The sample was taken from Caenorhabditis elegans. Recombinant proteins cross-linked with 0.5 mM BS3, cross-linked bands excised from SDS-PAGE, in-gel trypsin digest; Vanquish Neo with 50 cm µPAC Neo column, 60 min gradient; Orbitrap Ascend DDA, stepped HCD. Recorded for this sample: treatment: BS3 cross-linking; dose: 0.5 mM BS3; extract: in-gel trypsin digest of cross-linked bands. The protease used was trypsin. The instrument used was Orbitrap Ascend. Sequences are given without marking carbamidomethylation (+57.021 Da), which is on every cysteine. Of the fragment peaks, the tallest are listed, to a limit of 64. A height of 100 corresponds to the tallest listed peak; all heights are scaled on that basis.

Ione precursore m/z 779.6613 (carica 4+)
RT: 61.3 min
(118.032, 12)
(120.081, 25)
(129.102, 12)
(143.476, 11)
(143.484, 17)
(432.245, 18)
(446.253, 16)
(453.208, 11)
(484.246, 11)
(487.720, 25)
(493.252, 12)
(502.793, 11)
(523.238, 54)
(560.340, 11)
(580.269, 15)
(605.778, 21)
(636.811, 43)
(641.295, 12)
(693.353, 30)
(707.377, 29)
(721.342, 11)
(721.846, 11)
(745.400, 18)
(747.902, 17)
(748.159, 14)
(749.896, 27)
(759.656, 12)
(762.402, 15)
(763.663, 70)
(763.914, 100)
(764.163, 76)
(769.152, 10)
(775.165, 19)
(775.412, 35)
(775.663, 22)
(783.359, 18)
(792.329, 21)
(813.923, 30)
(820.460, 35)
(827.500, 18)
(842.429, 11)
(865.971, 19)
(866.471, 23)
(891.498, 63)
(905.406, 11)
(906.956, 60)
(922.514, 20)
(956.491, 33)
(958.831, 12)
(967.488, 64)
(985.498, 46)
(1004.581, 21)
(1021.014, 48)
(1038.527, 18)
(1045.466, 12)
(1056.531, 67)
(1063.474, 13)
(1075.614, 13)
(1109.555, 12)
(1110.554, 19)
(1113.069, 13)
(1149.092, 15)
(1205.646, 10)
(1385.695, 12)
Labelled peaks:
432.25: y4
560.34: y5
707.38: y6
820.46: y7
891.50: y8
446.25: y8^2+
1004.58: y9
502.79: y9^2+
1075.61: y10
745.40: y14^2+
865.97: y16^2+
922.51: y17^2+
958.83: y25^3+
580.27: b10^2+
636.81: b11^2+
1385.70: b12
693.35: b12^2+
749.90: b13^2+
813.92: b14^2+
842.43: b15^2+
906.96: b16^2+
956.49: b17^2+
1021.01: b18^2+
1056.53: b19^2+
1113.07: b20^2+
129.10: y1-H2O
827.50: y8-CH4SO
763.66: precursor-CH4SO^4+
775.17: precursor-H2O^4+
775.41: precursor-NH3^4+
120.08: Imm-F
763.91: precursor-CH4SO^4+ isotope
764.16: precursor-CH4SO^4+ 2nd isotope
775.66: precursor-NH3^4+ isotope
866.47: y16^2+ isotope
Best candidate: AGIDM[Oxidation]THNRFLILQGEVEAIALM[Oxidation]KPTSK
Confidence in the match: very strong
Competing matches: none found
PTMs: oxidation on M5 and oxidation on M23
Elemental formula: C136H227N37O42S2
Calculated monoisotopic mass: 3114.6206 Da
Mass error: -1.4 ppm
Intensity explained: 67%
Bond coverage: 16 of 27
Order not shown by the fragments: A1-I3, D4-F10, P25-K28